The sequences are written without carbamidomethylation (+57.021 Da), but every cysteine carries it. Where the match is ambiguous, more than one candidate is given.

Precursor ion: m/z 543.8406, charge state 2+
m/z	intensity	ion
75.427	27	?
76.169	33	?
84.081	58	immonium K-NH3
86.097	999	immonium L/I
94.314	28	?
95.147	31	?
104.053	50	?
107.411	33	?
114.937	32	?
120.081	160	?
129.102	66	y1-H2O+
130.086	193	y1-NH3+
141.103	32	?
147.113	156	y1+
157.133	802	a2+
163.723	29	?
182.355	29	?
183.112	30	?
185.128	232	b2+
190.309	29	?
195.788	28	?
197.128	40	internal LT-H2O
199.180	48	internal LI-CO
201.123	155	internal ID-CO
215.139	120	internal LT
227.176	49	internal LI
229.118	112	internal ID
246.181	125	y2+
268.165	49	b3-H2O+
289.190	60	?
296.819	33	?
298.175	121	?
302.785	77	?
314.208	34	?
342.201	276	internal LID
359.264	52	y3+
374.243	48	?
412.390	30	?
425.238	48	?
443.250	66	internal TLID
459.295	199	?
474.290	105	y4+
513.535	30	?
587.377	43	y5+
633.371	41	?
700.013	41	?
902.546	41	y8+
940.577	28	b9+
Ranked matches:
1. ALTTLIDLVK - near certain
PTMs: none | Chemical formula: C50H91N11O15 | Monoisotopic mass: 1085.6696 Da | Share of listed intensity explained: 74% | Bonds covered: 6 of 9 | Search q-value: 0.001 | From protein: Proteasome component ECM29 (ECM29, P38737) | Measured neutral mass: 1085.667 Da

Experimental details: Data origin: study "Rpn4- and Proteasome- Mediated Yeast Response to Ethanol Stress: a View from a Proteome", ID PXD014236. The material is from Saccharomyces cerevisiae. Conditions of this sample: medium: YPD. The digesting enzyme was trypsin. Instrument of acquisition: Q Exactive HF.